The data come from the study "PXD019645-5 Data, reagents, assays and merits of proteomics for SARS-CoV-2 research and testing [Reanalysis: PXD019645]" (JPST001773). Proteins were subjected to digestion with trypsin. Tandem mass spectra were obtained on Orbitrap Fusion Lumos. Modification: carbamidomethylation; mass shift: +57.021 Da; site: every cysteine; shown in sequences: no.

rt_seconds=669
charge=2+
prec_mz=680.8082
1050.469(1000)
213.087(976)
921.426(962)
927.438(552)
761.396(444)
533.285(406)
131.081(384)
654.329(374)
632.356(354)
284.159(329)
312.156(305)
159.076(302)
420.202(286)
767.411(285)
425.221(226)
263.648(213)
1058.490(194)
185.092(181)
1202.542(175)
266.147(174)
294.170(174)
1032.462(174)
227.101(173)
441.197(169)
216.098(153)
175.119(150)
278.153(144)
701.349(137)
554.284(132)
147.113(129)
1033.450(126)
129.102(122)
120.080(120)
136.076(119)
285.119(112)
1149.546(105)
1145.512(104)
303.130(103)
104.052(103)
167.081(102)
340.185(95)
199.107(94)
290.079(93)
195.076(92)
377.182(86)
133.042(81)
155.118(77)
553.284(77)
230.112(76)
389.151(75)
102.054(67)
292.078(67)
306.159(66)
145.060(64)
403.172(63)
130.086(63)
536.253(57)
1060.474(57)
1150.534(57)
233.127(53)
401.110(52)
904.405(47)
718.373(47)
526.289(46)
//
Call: SAGSMCITQFMK, very strong, 99%
Modified residues: only the fixed ones
Precursor error: +2.4 ppm
Order taken from the database: S1-A2
Explained peaks: 104.05: imm M, 120.08: imm F, 129.10: y1-H2O, 130.09: y1-NH3, 131.08: a2, 133.04: imm C(cam), 147.11: y1, 159.08: b2, 216.10: b3, 278.15: y2, 285.12: b4-H2O, 303.13: b4, 377.18: int. TQF, 425.22: y3, 536.25: y4-NH3, 553.28: y4, 654.33: y5, 767.41: y6, 927.44: y7, 1058.49: y8, 1145.51: y9, 1202.54: y10